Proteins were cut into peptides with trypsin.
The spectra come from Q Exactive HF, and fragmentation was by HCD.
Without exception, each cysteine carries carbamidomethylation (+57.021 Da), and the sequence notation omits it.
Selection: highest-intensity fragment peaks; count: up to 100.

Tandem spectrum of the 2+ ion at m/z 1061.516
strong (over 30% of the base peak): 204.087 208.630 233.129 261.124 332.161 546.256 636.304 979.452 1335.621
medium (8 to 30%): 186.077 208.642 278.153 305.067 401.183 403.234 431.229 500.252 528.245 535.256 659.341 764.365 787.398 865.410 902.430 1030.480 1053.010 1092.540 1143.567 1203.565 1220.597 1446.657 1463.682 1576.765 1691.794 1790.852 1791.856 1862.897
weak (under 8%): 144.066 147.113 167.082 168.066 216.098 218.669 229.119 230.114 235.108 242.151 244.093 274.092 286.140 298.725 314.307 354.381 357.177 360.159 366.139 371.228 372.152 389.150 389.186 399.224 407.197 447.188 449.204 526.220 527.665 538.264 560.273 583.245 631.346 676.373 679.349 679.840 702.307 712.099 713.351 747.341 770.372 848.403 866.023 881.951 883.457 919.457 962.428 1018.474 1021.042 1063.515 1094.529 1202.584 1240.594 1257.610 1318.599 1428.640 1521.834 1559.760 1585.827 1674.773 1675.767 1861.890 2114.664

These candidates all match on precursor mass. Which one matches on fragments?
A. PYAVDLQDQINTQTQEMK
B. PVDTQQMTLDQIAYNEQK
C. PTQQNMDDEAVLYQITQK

Choice A, PYAVDLQDQINTQTQEMK. Totals of matched b and y ions: 26 for A, 1 for B and 1 for C.

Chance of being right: 99%
Ions assigned: 147.113 y1+; 216.098 int(NT); 229.119 int(DL); 230.114 int(TQ); 233.129 a2+; 235.108 int(YA); 242.151 int(LQ); 244.093 int(QD); 261.124 b2+; 278.153 y2+; 286.140 int(AVD); 332.161 b3+; 357.177 int(DLQ); 372.152 int(QDQ); 389.150 int(QEM); 389.186 y3-H2O+; 399.224 int(AVDL); 403.234 a4+; 407.197 y3+; 431.229 b4+; 449.204 int(YAVD); 528.245 b5-H2O+; 535.256 y4+; 538.264 y9-NH3++; 546.256 b5+; 631.346 a6+; 636.304 y5+; 659.341 b6+; 747.341 y6-NH3+; 764.365 y6+; 770.372 b7-NH3+; 787.398 b7+; 865.410 y7+; 902.430 b8+; 962.428 y8-NH3+; 979.452 y8+; 1030.480 b9+; 1092.540 y9+; 1143.567 b10+; 1202.584 y10-H2O+; 1203.565 y10-NH3+; 1220.597 y10+; 1240.594 b11-NH3+; 1257.610 b11+; 1318.599 y11-NH3+; 1335.621 y11+; 1446.657 y12-NH3+; 1463.682 y12+; 1576.765 y13+; 1674.773 y14-NH3+; 1675.767 y14-NH3+ M+1; 1691.794 y14+; 1790.852 y15+; 1791.856 y15+ M+1; 1861.890 y16+; 1862.897 y16+ M+1